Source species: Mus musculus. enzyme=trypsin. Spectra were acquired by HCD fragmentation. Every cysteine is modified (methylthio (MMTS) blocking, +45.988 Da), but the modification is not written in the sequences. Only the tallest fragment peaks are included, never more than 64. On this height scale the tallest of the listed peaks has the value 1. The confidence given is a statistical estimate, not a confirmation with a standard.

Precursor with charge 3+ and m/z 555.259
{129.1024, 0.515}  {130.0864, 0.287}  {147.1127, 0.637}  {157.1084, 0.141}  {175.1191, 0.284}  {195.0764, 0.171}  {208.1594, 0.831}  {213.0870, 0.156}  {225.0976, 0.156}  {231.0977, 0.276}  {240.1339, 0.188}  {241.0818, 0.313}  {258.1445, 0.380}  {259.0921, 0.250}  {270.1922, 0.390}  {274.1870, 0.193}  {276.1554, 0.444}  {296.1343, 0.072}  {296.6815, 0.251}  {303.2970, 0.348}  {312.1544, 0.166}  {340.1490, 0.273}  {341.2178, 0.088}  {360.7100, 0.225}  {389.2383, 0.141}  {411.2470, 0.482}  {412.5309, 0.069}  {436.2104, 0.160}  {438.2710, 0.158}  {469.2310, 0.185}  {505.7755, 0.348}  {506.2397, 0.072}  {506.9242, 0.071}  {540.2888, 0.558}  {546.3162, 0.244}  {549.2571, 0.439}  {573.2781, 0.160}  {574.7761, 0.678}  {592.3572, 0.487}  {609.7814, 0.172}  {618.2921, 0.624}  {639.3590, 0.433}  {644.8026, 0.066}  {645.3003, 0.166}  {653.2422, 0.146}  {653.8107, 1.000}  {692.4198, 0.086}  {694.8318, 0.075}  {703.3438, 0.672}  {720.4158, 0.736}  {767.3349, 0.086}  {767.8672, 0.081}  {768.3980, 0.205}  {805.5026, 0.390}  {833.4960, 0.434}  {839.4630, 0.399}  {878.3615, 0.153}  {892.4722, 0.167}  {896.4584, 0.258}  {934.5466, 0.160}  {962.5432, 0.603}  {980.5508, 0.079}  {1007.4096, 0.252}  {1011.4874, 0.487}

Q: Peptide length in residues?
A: Its length is 14 residues.

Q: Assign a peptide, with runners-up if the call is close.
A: EEVASHDQEVEHVR (almost certain)

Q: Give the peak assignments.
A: 653.8107 [y11++], 574.7761 [y9++], 703.3438 [y12++], 618.2921 [y10++], 540.2888 [y4], 1011.4874 [y8], 411.2470 [y3], 549.2571 [prec-H2O+++], 639.3590 [y5], 258.1445 [VAS internal], 241.0818 [b2-H2O], 175.1191 [y1], 231.0977 [a2], 340.1490 [b3-H2O], 896.4584 [y7], 1007.4096 [b9-H2O], 259.0921 [b2], 768.3980 [y6], 274.1870 [y2], 240.1339 [VAS-H2O internal], 469.2310 [y12+++], 609.7814 [y10-NH3++], 645.3003 [y11-NH3++], 436.2104 [y11+++], 225.0976 [SH internal], 878.3615 [b8-H2O], 157.1084 [y1-H2O], 767.8672 [y13++], 694.8318 [y12-NH3++], 296.1343 [ASH internal], 644.8026 [y11-H2O++]
Probable second peptide in the scan: RLPPQQIEK (2+), giving 147.1127 [y1], 270.1922 [b2], 276.1554 [y2], 389.2383 [y3], 592.3572 [b5], 720.4158 [b6], 833.4960 [b7], 839.4630 [y7], 962.5432 [b8]